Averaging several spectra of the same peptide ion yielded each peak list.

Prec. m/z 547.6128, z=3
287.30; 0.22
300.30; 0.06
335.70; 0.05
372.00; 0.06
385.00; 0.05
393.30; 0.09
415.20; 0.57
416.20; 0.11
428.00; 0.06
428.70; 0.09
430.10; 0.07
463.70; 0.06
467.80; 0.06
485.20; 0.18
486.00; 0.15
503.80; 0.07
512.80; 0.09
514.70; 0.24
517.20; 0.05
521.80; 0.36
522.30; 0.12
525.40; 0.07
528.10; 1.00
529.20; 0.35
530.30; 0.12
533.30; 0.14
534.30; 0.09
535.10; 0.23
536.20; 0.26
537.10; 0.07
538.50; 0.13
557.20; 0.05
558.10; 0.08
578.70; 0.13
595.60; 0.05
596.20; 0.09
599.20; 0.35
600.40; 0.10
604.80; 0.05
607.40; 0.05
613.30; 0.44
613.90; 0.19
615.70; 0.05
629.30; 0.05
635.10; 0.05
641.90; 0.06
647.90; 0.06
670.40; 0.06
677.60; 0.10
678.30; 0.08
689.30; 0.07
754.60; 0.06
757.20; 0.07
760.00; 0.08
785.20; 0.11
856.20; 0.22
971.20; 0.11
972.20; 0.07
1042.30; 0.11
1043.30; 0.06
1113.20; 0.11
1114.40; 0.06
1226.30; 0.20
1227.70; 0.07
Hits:
1. AGDQIQSGVDAAIKPGN [very high]
PTMs: none
Chemical formula: C68H113N21O26
Monoisotopic mass: 1639.8166 Da
Intensity explained: 66%
Residues the ladder does not order: A1-Q4, S7-G8, P15-N17
Labelled peaks: y4 at 415.20, y5 at 528.10, y6 at 599.20, y7 at 670.40, y7^2 at 335.70, y8^2 at 393.30, y11^2 at 514.70, y12^2 at 578.70, y13^2 at 635.10, b4 at 372.00, b5 at 485.20, b6 at 613.30, b8 at 757.20, b9 at 856.20, b9^2 at 428.70, b10 at 971.20, b11 at 1042.30, b11^2 at 521.80, b12 at 1113.20, b12^2 at 557.20, b13 at 1226.30, b13^2 at 613.90, b14^2 at 677.60, b6-NH3 at 596.20, b11-H2O^2 at 512.80, b13-H2O^2 at 604.80, y8 or y16^2 at 785.20, y4+i at 416.20, y5+i at 529.20, b10+i at 972.20, b11+i at 1043.30

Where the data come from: The origin of the sample is Escherichia coli. Ion dissociation was performed by CID. Fragments were measured at unit resolution, so match them within 0.5 m/z.